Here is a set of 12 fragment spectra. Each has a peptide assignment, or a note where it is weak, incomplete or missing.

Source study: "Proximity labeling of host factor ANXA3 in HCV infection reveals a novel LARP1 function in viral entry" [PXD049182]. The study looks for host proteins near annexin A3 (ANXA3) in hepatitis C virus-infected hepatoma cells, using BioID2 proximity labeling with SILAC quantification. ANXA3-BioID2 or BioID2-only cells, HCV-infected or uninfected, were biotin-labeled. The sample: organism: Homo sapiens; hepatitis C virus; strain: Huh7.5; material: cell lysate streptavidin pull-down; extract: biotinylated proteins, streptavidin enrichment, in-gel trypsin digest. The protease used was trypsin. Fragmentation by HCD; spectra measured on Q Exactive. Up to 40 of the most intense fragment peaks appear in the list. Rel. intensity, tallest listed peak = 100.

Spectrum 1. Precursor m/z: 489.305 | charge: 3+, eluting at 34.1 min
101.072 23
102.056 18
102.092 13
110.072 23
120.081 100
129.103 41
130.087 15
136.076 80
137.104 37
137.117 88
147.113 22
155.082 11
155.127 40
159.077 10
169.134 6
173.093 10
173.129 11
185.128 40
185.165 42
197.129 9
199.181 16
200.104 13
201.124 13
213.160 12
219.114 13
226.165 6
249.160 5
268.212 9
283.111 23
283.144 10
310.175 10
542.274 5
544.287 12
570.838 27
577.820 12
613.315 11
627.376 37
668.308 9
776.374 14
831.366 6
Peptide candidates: no confident match

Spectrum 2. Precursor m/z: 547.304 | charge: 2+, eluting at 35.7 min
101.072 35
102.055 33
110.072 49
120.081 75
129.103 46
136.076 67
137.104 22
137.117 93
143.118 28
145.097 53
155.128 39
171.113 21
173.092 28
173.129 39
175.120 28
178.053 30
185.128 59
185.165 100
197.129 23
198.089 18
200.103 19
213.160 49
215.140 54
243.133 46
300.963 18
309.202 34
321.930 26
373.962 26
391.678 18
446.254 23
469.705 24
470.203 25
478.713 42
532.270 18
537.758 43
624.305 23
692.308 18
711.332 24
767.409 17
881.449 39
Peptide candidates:
  VLGISPDEQK(+8) (75%)
Matched peaks:
155.128: y1
624.305: y5
711.332: y6
881.449: y8
213.160: b2
137.117: y1-H2O
185.165: a2
101.072: imm(Q)
102.055: imm(E)

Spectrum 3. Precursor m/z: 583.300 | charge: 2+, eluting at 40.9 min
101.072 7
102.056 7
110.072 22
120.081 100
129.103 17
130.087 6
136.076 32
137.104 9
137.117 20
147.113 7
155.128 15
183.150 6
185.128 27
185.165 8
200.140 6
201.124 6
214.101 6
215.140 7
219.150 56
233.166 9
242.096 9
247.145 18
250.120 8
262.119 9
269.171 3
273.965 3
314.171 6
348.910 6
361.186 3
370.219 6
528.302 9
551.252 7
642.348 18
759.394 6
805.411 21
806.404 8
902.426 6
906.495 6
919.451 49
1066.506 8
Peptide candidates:
  VFNYNTLER(+10) (99%)
Matched peaks:
185.128: y1
314.171: y2
528.302: y4
642.348: y5
805.411: y6
919.451: y7
247.145: b2
361.186: b3
902.426: y7-NH3
219.150: a2
215.140: int(TL)
262.119: int(FN)
102.056: imm(E)
120.081: imm(F)
136.076: imm(Y)

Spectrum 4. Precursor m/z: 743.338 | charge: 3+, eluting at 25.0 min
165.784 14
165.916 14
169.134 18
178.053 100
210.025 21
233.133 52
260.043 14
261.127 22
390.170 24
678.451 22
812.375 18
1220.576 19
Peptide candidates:
  M(ox)LENTDNSSPSTEHSQGLEK(+8) (60%)
Matched peaks:
1220.576: y11
812.375: y15^2
261.127: b2
390.170: b3
233.133: a2

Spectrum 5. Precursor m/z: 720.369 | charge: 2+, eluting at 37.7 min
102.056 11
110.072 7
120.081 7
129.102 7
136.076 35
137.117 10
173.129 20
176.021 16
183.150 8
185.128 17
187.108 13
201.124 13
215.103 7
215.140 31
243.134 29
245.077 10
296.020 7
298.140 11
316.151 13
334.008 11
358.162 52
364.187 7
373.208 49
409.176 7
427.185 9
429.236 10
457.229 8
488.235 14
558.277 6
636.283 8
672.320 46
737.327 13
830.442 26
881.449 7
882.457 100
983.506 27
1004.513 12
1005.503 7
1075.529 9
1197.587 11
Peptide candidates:
  IEDVTPIPSDSTR(+10) (99%)
Matched peaks:
185.128: y1
373.208: y3
488.235: y4
672.320: y6
882.457: y8
983.506: y9
243.134: b2
358.162: b3
457.229: b4
558.277: b5
215.140: a2
429.236: a4
173.129: int(VT-CO)
187.108: int(DV-CO)
201.124: int(VT)
215.103: int(DV)
245.077: int(ED)
298.140: int(DVT-H2O)
316.151: int(DVT)
102.056: imm(E)

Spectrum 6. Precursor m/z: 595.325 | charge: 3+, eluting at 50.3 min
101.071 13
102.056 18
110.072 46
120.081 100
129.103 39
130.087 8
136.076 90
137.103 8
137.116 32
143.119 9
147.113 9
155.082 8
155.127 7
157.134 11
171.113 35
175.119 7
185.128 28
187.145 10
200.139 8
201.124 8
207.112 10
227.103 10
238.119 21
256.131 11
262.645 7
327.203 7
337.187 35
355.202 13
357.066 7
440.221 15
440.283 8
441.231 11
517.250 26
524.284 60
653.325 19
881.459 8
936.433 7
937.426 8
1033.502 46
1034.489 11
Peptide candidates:
  VAIPASVLPGPEEPGGQR(+10) (90%)
Matched peaks:
185.128: y1
524.284: y5
262.645: y5^2
653.325: y6
936.433: y9
1033.502: y10
517.250: y10^2
171.113: b2
143.119: a2
238.119: int(PAS-H2O)
256.131: int(PAS)
101.071: imm(Q)
102.056: imm(E)

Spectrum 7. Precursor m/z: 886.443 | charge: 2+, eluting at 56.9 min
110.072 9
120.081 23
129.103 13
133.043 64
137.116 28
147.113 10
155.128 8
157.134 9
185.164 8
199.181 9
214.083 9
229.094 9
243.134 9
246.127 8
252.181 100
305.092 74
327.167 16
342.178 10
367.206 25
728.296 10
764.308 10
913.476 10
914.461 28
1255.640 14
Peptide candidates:
  SGC(cam)IVNNLAEFTVDPK(+8) (90%)
Matched peaks:
155.128: y1
252.181: y2
367.206: y3
914.461: y8
1255.640: y11
305.092: b3
137.116: y1-H2O
728.296: b7-NH3
229.094: int(NN)
342.178: int(NNL)
120.081: imm(F)
133.043: imm(C(cam))

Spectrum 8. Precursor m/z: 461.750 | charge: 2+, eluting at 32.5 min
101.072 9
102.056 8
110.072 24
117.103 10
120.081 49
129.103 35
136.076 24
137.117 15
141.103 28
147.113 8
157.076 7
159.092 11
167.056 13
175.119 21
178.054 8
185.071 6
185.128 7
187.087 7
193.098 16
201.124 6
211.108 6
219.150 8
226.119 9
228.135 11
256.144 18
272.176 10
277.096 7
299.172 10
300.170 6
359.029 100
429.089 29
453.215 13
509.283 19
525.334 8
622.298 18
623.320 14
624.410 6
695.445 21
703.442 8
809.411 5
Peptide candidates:
  LWNPQEK(+8) (60%)
Matched peaks:
509.283: y4
623.320: y5
809.411: y6
300.170: b2
137.117: y1-H2O
622.298: b5-NH3
272.176: a2
101.072: imm(Q)
102.056: imm(E)
159.092: imm(W)

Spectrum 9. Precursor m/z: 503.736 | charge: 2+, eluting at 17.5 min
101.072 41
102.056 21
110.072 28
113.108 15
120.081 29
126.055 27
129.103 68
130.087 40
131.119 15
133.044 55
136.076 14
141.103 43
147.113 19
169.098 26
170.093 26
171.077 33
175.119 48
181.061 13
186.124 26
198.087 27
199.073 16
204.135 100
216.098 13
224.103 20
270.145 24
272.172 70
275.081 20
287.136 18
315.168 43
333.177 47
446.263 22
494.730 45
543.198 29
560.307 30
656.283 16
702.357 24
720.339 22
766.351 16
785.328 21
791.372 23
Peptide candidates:
  QSAC(cam)NLE(cam)K (75%)
Matched peaks:
147.113: y1
333.177: y2
446.263: y3
560.307: y4
720.339: y5
791.372: y6
216.098: b2
287.136: b3
129.103: y1-H2O
130.087: y1-NH3
315.168: y2-H2O
198.087: b2-H2O
199.073: b2-NH3
543.198: b5-H2O
656.283: b6-H2O
101.072: a1
494.730: parent-H2O^2
133.044: imm(C(cam))

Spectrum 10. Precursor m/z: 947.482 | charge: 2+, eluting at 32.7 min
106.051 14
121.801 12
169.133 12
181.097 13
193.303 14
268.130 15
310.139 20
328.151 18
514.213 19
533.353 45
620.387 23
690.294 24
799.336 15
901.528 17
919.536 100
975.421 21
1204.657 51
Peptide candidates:
  K(+8)PVTVSPTTPTSPTEGEAS (90%)
Matched peaks:
106.051: y1
690.294: y7
975.421: y10
533.353: b5
620.387: b6
919.536: b9
1204.657: b12
901.528: b9-H2O
310.139: int(PTE-H2O)
328.151: int(PTE)
514.213: int(PTEGE)

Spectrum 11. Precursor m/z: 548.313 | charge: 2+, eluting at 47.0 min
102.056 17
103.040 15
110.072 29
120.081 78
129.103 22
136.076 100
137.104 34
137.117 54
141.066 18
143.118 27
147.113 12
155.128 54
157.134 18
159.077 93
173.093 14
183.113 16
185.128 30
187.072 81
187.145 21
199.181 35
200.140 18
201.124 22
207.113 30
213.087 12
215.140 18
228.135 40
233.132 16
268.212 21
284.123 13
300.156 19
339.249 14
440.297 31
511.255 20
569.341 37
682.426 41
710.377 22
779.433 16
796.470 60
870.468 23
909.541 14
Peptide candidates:
  DALNIETAIK(+8) (99%)
Matched peaks:
155.128: y1
268.212: y2
339.249: y3
440.297: y4
569.341: y5
682.426: y6
796.470: y7
187.072: b2
300.156: b3
137.117: y1-H2O
159.077: a2
102.056: imm(E)

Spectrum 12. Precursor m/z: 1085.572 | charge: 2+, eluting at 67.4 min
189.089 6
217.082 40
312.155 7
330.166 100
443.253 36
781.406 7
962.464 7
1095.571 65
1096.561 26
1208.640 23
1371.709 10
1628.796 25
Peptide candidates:
  SELLVEQYLPLTEEELEK(+8) (90%)
Matched peaks:
1095.571: y9
1208.640: y10
1371.709: y11
1628.796: y13
217.082: b2
330.166: b3
443.253: b4
962.464: b8
312.155: b3-H2O
781.406: b7-H2O
189.089: a2